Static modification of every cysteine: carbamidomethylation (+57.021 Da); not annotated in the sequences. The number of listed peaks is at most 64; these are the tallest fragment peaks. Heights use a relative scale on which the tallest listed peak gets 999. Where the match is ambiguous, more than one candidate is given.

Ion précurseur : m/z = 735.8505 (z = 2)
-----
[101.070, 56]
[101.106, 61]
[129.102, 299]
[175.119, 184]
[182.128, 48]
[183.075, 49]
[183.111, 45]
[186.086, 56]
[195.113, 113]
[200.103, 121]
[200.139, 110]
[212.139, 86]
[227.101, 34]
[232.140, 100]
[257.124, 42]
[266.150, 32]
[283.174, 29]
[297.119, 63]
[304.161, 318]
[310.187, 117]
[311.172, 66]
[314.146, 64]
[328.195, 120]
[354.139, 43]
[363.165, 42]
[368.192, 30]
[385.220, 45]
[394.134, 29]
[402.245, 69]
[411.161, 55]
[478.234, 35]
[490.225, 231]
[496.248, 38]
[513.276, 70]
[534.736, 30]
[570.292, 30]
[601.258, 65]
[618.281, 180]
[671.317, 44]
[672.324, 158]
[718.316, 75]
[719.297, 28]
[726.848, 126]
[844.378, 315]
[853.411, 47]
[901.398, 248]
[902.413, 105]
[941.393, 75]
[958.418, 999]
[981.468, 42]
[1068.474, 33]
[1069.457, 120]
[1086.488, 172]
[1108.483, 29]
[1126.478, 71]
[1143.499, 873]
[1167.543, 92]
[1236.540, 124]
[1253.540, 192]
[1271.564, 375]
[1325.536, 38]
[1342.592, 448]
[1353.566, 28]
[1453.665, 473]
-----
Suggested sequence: KAQGQGGPEQGEER (confident)
Modified residues: none
Molecular formula: C58H95N21O24
Mass error: +0.4 ppm
Share of listed intensity explained: 75%
Cleavages seen: 11 of 13
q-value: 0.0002
Precursor neutral mass: 1469.686 Da
Order not shown by the fragments: P8-E9, G11-E12
Explained peaks:
* 101.070 = immonium Q
* 101.106 = a1
* 175.119 = y1
* 182.128 = b2-H2O
* 183.111 = b2-NH3
* 186.086 = internal-QG
* 200.103 = internal-AQ
* 200.139 = b2
* 227.101 = internal-PE
* 257.124 = internal-AQG
* 304.161 = y2
* 310.187 = b3-H2O
* 311.172 = b3-NH3
* 314.146 = internal-QGQ
* 328.195 = b3
* 368.192 = b4-NH3
* 385.220 = b4
* 490.225 = y4
* 496.248 = b5-NH3
* 513.276 = b5
* 534.736 = y10-H2O^2
* 570.292 = b6
* 601.258 = y5-NH3
* 618.281 = y5
* 726.848 = p-H2O^2
* 844.378 = y7
* 853.411 = b9
* 901.398 = y8
* 941.393 = y9-NH3
* 958.418 = y9
* 981.468 = b10
* 1068.474 = y10-H2O
* 1069.457 = y10-NH3
* 1086.488 = y10
* 1126.478 = y11-NH3
* 1143.499 = y11
* 1167.543 = b12
* 1253.540 = y12-H2O
* 1271.564 = y12
* 1342.592 = y13

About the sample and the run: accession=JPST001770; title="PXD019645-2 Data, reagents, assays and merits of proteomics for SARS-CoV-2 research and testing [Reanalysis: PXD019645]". Digestion of the proteins employed trypsin. The data come from Orbitrap Fusion Lumos.